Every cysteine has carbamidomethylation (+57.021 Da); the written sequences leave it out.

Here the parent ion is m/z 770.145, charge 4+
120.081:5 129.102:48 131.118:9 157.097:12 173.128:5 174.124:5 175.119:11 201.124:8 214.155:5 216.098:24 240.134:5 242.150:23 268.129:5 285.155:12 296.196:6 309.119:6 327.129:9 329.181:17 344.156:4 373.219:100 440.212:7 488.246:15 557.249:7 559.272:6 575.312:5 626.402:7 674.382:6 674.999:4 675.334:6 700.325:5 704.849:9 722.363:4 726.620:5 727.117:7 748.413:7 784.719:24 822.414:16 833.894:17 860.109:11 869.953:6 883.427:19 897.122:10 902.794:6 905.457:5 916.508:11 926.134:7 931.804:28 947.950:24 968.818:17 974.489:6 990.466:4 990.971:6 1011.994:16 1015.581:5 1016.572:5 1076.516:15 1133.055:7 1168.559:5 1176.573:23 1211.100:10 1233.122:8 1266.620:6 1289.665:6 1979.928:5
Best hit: [Carbamyl]-LQSQLLSLEKEVEEYKNFRPDDPTR, probability 99%
Mods: carbamylation on the N-terminus; Calculated monoisotopic mass: 3076.5465 Da; Protein's organism: Homo sapiens; Observed mass: 3076.551 Da
Ion assignments:
175.119,y1
373.219,y3
488.246,y4
700.325,y6
559.272,y9²⁺
704.849,y11²⁺
833.894,y13²⁺
883.427,y14²⁺
947.950,y15²⁺
1011.994,y16²⁺
674.999,y16³⁺
1076.516,y17²⁺
1133.055,y18²⁺
1176.573,y19²⁺
784.719,y19³⁺
1233.122,y20²⁺
822.414,y20³⁺
1289.665,y21²⁺
860.109,y21³⁺
902.794,y22³⁺
931.804,y23³⁺
974.489,y24³⁺
157.097,b1
285.155,b2
268.129,b2-NH3
129.102,a1
173.128,int(LS-CO)
201.124,int(LS)
214.155,int(QL-CO)
216.098,int(QS)
242.150,int(QL)
329.181,int(SQL)
344.156,int(QSQ)
120.081,imm F
675.334,y16³⁺ 13C

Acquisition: The sample originates from Homo sapiens. Conditions of this sample: clinical group: histologically normal; time: fetal; material: testis; extract: basic reversed-phase peptide fractionation; method: basic reversed-phase fractionation, LTQ Orbitrap Elite; fraction: 11. The proteins underwent trypsin digestion. The fragmentation method was HCD.